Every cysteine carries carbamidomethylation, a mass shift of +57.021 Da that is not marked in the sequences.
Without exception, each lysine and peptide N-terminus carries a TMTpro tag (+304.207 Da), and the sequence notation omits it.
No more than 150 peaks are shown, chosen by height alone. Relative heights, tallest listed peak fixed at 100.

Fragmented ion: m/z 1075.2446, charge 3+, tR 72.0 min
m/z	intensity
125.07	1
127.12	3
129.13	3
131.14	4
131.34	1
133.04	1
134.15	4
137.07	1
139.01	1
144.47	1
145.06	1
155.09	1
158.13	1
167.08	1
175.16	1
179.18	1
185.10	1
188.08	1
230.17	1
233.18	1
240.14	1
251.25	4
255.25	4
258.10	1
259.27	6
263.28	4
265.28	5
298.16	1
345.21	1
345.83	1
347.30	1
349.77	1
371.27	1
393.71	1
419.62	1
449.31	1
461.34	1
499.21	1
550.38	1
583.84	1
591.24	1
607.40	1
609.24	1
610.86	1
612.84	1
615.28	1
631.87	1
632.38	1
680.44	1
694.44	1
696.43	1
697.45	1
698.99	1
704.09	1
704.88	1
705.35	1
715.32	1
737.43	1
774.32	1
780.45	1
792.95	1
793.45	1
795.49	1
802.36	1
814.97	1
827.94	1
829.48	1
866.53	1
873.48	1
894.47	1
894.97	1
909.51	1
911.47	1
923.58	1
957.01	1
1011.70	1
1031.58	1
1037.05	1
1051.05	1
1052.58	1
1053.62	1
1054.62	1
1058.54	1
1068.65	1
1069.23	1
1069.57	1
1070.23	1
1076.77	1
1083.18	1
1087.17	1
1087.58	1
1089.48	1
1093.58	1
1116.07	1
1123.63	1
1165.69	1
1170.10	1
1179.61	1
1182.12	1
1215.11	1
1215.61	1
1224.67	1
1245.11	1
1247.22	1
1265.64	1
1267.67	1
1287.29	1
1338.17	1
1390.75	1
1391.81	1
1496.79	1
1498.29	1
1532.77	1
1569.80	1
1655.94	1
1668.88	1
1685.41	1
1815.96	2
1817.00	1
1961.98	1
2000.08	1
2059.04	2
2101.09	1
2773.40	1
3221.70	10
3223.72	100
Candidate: KGEQGGPPPQACPSTAGEATSGVK (0.60)
Neutral mass: 3222.712 Da
Peak assignments: 127.12: reporter; 129.13: reporter; 131.14: reporter; 133.04: Imm-C(cam); 134.15: reporter; 550.38: y2; 607.40: y3; 612.84: y10 2+; 631.87: b7 2+; 694.44: y4; 704.88: y12 2+; 792.95: b10 2+; 793.45: b10 2+ isotope; 795.49: y5; 866.53: y6; 923.58: b3; 957.01: b13 2+; 1051.05: b15 2+; 1052.58: y8; 1058.54: y19 2+; 1069.23: parent-H2O 3+; 1123.63: y9; 1165.69: b6; 1179.61: b18 2+; 1215.11: b19 2+; 1215.61: b19 2+ isotope; 1224.67: y10; 1265.64: b20 2+; 1390.75: y12-H2O; 1655.94: b11; 1815.96: b12; 1961.98: y17; 2000.08: b14; 2059.04: y18; 2101.09: b15; 2773.40: b23; 3223.72: parent

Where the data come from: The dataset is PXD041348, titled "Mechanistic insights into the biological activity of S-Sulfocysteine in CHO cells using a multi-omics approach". Organism: Cricetulus griseus. Experimental condition: run type: fraction series; strain: CHO-K1 GS; material: cells; extract: tryptic peptides, high pH reversed-phase fraction; fraction: fraction 3. Proteins were proteolysed with trypsin. Acquisition was done on timsTOF Pro.